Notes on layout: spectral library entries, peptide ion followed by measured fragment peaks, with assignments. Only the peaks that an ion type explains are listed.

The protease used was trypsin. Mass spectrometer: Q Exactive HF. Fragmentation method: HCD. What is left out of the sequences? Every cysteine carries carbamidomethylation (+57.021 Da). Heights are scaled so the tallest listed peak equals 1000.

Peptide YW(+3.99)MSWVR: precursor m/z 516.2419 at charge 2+
72.082 [33] Imm-V
104.054 [24] Imm-M
112.088 [11] Imm-R-NH3
136.076 [1000] Imm-Y
158.093 [22] y1-NH3
159.092 [79] Imm-W
175.119 [177] y1
246.123 [17] internal SW-CO
257.161 [61] y2-NH3
274.120 [35] internal SW
274.188 [47] y2
286.157 [11] internal WV
354.146 [81] b2
373.188 [10] internal SWV
387.150 [36] internal MSW-H2O
405.160 [22] internal MSW
443.242 [26] y3-NH3
460.268 [67] y3
529.291 [11] y4-H2O
530.275 [13] y4-NH3
547.300 [208] y4
660.333 [32] y5-H2O
661.318 [24] y5-NH3
678.340 [477] y5
850.402 [16] y6-H2O
851.392 [32] y6-NH3
868.415 [87] y6
Est. probability: 90%